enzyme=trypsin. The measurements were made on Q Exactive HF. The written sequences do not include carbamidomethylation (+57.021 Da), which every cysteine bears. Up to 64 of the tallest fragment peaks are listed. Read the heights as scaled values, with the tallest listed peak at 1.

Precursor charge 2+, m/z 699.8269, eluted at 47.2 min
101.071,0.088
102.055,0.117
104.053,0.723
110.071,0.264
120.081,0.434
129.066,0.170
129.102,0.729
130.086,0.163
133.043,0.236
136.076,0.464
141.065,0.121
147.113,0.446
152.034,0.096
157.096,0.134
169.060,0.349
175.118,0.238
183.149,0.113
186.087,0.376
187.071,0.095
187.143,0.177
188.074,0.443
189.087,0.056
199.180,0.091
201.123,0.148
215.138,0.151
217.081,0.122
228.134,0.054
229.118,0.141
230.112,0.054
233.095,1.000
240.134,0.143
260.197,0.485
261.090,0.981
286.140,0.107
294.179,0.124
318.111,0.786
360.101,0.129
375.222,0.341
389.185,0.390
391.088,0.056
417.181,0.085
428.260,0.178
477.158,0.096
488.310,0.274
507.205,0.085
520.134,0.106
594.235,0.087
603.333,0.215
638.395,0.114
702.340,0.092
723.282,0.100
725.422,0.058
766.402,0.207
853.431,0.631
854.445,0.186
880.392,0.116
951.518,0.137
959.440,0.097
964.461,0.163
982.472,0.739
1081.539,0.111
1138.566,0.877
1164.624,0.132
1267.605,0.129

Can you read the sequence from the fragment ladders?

The precursor appears at m/z 699.8269 with charge 2+; its neutral mass is 1397.639 Da.

y series | from C-terminus | start H2O + H+ (19.018):
y1 147.113: +128.095 = K
y2 260.197: +113.084 = L/I
y3 375.222: +115.025 = D
y4 488.310: +113.088 = L/I
y5 603.333: +115.023 = D
y6 766.402: +163.069 = Y
y7 853.431: +87.029 = S
y8 982.472: +129.041 = E
y9 1081.539: +99.067 = V
y10 1138.566: +57.027 = G
y11 1267.605: +129.039 = E
How far from the last y ion to MH+? 131.04 = M

Starting from a proton (1.007), the b series reads from the N-terminus:
b2 261.090: +260.083 = a gap that may be E + M (this step gives no order)
b3 318.111: +57.021 = G
b4 417.181: +99.070 = V

Match = MEGVESYDIDIK, mass (calc.) = 1397.638 Da. Note that the steps do not separate L from I.

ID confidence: 99%
Annotated peaks: y1 (147.113), y2 (260.197), y3 (375.222), y4 (488.310), y5 (603.333), y6 (766.402), y7 (853.431), y8 (982.472), y9 (1081.539), y10 (1138.566), y11 (1267.605), b2 (261.090), b3 (318.111), b4 (417.181), y1-H2O (129.102), y1-NH3 (130.086), y8-H2O (964.461), a2 (233.095), a4 (389.185), int(GV) (157.096), int(EG-H2O) (169.060), int(EG) (187.071), int(ES-CO) (189.087), int(VE-CO) (201.123), int(ES) (217.081), int(VE) (229.118), int(EGV) (286.140), int(YDID) (507.205), imm(E) (102.055), imm(M) (104.053), imm(Y) (136.076)